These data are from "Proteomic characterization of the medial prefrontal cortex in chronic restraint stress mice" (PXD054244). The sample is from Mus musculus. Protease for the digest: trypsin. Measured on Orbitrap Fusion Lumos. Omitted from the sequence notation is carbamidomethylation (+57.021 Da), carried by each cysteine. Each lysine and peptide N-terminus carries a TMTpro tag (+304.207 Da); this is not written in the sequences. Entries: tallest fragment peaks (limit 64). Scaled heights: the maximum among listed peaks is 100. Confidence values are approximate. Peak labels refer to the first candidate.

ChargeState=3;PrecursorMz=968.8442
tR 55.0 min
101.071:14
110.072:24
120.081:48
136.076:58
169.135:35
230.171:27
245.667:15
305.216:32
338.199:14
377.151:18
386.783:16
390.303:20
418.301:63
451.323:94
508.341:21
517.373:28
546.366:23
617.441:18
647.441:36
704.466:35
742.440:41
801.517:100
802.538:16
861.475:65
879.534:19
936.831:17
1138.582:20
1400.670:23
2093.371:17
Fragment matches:
ion	m/z
y1	451.323
y3	647.441
y4	704.466
y5	801.517
b1	418.301
b2	546.366
b5	861.475
b7	1138.582
b9	1400.670
a1	390.303
imm Q	101.071
imm F	120.081
imm Y	136.076
tag ion	305.216
Peptide candidates:
- LQAEDYNFDFPVSCLPGPVK - probable
Monoisotopic mass: 2903.5025 Da
Precursor mass error: +2.9 ppm
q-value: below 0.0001
From protein: Sphingomyelin phosphodiesterase 4 (Smpd4, Q6ZPR5)
Protein positions: 100-119
Organism: Mus musculus
Order not shown by the fragments: A3-D5, Y6-N7, F8-D9, F10-L15, P18-V19